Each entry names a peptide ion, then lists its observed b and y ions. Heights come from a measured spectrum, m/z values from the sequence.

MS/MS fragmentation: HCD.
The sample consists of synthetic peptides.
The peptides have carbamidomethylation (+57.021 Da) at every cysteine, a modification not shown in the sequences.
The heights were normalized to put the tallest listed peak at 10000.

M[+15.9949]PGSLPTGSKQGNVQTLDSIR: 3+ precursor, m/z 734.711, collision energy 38
175.119  4031 (y1)
245.095  4294 (b2)
288.203  586 (y2)
302.117  1542 (b3)
375.235  10000 (y3)
389.149  2174 (b4)
490.262  3047 (y4)
502.233  1078 (b5)
579.285  213 (b12^2+)
603.346  2698 (y5)
679.873  768 (y12^2+)
700.333  161 (b7)
704.394  5317 (y6)
723.389  453 (y13^2+)
751.900  806 (y14^2+)
802.424  913 (y15^2+)
832.452  6138 (y7)
844.387  170 (b9)
850.950  3887 (y16^2+)
907.492  371 (y17^2+)
931.521  3206 (y8)
979.519  215 (y19^2+)
1028.045  200 (y20^2+)
1045.564  1653 (y9)
1102.585  7305 (y10)
1230.644  4014 (y11)
1358.739  734 (y12)
1445.771  350 (y13)
1502.792  818 (y14)
1603.840  431 (y15)
1700.893  484 (y16)

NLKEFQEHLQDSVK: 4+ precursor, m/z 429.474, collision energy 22
147.113  1133 (y1)
228.134  490 (b2)
246.181  246 (y2)
333.213  1726 (y3)
361.852  295 (y9^3+)
410.875  612 (y10^3+)
413.725  1226 (y7^2+)
448.240  1604 (y4)
453.889  352 (y11^3+)
478.246  8164 (y8^2+)
496.588  9141 (y12^3+)
523.595  1938 (b13^3+)
534.282  10000 (y13^3+)
542.275  1831 (y9^2+)
615.809  1656 (y10^2+)
680.331  3889 (y11^2+)
689.383  917 (y6)

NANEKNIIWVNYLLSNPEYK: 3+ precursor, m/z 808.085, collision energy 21
147.113  1855 (y1)
310.176  928 (y2)
536.271  3647 (y4)
542.283  4197 (b9^2+)
563.793  742 (y9^2+)
591.817  3130 (b10^2+)
648.838  4636 (b11^2+)
650.314  4167 (y5)
670.348  1178 (y11^2+)
730.370  9639 (b12^2+)
737.346  10000 (y6)
763.388  963 (y12^2+)
784.395  2898 (b7)
786.912  2893 (b13^2+)
843.454  1649 (b14^2+)
850.430  8452 (y7)
886.970  855 (b15^2+)
897.479  6812 (b8)
963.515  6328 (y8)
1083.558  2808 (b9)
1126.578  2007 (y9)
1182.627  1632 (b10)
1240.621  3477 (y10)
1296.670  961 (b11)
1339.689  1378 (y11)

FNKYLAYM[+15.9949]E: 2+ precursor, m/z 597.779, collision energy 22
148.060  1956 (y1)
262.119  3276 (b2)
295.096  10000 (y2)
390.214  1475 (b3)
450.734  761 (b7^2+)
458.159  6880 (y3)
524.244  3254 (y8^2+)
524.252  3254 (b8^2+)
529.196  7393 (y4)
553.277  1907 (b4)
642.280  1552 (y5)
666.361  8027 (b5)
737.398  5205 (b6)
805.344  1882 (y6)
900.461  5215 (b7)
933.439  3298 (y7)
1047.482  2483 (y8)
1047.497  2483 (b8)